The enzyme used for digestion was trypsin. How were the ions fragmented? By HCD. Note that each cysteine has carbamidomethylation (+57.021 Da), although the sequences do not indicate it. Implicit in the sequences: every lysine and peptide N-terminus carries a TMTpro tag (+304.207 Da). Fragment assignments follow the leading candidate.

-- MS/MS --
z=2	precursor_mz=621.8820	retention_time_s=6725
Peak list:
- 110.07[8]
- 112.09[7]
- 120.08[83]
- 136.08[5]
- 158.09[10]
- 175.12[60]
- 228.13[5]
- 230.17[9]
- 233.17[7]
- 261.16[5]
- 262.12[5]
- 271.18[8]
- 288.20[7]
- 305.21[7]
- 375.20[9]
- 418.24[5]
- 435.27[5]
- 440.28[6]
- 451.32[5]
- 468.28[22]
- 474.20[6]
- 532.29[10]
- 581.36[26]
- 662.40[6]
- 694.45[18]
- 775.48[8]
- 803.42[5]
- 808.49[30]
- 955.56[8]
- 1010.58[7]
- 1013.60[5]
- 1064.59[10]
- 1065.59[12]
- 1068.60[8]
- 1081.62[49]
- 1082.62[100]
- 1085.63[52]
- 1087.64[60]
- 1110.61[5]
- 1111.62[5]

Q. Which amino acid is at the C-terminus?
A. It is arginine (R).

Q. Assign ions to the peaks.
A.
y1+ 175.12
y2+ 288.20
y3+ 435.27
y5+ 662.40
y6+ 775.48
b1+ 468.28
b2+ 581.36
b3+ 694.45
b4+ 808.49
b5+ 955.56
y1-NH3+ 158.09
y2-NH3+ 271.18
y3-NH3+ 418.24
y4-NH3+ 532.29
a1+ 440.28
int. LN 228.13
int. FL-CO 233.17
int. FL 261.16
int. NF 262.12
int. LNF 375.20
immonium R-NH3 112.09
immonium F 120.08
immonium Y 136.08
tag ion 305.21

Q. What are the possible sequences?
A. YILNFLR
Assignment confidence: 0.99

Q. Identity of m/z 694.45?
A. Assignment for m/z 694.45: b3+, i.e. the first 3 residues (YIL), charge 1+.

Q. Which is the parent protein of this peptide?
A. BTB/POZ domain-containing protein KCTD1 (KCTD1, Q719H9, Homo sapiens), residues 86 to 92 (not unique: other genes encoding it, 1).